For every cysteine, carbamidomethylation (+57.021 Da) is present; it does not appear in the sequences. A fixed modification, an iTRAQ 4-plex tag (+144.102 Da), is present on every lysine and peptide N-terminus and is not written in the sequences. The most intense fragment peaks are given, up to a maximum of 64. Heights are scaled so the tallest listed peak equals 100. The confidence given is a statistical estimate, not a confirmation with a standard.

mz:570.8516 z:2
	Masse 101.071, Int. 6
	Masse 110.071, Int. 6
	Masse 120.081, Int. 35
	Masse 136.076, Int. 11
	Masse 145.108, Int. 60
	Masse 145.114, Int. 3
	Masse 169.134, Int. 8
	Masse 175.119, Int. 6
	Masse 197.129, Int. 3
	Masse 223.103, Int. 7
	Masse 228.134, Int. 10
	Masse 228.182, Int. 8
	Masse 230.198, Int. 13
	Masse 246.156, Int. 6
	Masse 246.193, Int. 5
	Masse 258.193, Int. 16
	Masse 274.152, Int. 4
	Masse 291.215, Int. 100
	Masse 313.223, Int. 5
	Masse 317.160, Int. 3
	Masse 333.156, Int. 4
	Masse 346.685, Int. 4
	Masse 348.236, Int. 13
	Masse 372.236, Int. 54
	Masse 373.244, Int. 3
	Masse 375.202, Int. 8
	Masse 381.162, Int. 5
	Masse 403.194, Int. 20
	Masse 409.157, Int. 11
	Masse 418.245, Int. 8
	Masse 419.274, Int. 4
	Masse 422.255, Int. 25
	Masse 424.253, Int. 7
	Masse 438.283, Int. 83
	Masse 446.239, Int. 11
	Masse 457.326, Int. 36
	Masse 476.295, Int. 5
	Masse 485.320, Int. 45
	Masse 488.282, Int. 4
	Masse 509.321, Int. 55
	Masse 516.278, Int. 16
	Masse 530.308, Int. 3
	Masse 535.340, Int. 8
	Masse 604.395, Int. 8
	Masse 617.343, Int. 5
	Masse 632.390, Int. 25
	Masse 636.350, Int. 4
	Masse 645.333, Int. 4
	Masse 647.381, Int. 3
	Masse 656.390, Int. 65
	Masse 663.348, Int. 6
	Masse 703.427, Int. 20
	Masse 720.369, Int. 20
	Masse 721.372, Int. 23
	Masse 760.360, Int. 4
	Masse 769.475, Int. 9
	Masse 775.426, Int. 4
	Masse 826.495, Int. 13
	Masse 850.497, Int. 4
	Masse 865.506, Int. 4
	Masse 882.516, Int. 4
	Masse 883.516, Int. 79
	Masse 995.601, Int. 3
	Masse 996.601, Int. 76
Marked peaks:
120.081	imm. F
145.108	cleaved tag
228.134	int(GGI)
230.198	a1
258.193	b1
291.215	y1
372.236	b3
375.202	int(GGIF)
438.283	y2
457.326	a4
485.320	b4
509.321	y3
604.395	a5
632.390	b5
656.390	y4
703.427	b6
769.475	y5
826.495	y6
850.497	b7
883.516	y7
Candidate sequences:
1) IGGIFAFK, 99%
Mods: only the fixed ones
Molecular formula: C51[13C]6H89N11[15N]2O11
Precursor mass error: -5.3 ppm
Matched intensity: 65%
Backbone bonds with an ion: 7 of 7
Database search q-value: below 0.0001
Source protein: Sterol carrier protein 2 (Scp2, P32020)
Location: 455-462
Organism: Mus musculus

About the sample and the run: The sample under study is from Mus musculus. Sample details: material: sperm; itraq mix: Cmtm4 knockout and wild type. The digesting enzyme was trypsin. Acquisition instrument: Q Exactive.